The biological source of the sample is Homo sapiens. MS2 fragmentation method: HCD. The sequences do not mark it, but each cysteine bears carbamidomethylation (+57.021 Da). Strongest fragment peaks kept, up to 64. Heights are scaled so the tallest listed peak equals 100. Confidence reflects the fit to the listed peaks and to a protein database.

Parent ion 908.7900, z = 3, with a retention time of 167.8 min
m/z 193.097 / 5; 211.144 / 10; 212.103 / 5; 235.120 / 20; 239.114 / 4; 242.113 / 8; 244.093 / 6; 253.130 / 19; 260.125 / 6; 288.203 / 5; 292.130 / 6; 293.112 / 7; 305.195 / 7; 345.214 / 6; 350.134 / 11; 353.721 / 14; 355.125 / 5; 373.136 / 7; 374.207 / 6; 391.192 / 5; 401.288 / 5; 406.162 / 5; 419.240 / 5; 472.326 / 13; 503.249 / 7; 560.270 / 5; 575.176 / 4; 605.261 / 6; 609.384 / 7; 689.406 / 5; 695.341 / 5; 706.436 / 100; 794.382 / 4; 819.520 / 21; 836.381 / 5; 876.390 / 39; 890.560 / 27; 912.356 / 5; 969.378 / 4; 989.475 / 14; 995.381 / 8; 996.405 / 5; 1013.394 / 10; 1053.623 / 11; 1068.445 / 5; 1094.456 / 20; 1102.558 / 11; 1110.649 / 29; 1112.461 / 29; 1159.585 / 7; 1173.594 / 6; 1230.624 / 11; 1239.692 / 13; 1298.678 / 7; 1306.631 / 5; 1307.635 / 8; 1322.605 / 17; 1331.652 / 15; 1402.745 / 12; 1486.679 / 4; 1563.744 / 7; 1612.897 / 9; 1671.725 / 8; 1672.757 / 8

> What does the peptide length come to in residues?
Number of residues: 25.

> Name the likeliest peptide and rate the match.
MDSGDGVTHIVPIYEGYALPHAILR
Reliability: 90%

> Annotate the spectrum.
- int PI, 211.144
- int PH, 235.120
- int TH, 239.114
- y_2, 288.203
- int GYA, 292.130
- int YE, 293.112
- y_5 2+, 305.195
- y_6-NH3 2+, 345.214
- int YEG, 350.134
- y_6 2+, 353.721
- int PIY, 374.207
- y_3, 401.288
- int ALPH, 419.240
- y_4, 472.326
- int PIYE, 503.249
- int PIYEG, 560.270
- y_5, 609.384
- y_6-NH3, 689.406
- y_6, 706.436
- y_7, 819.520
- b_16 2+, 836.381
- y_8, 890.560
- y_9, 1053.623
- y_10, 1110.649
- y_11, 1239.692
- y_12, 1402.745
- y_14, 1612.897
Another precursor seems to contribute: ENEITGALLPCLDESR (2+, m/z 908.94): b_2 244.093, b_3 373.136, y_3 391.192, y_7 876.390, y_8 989.475, y_9 1102.558, y_10 1173.594, y_11 1230.624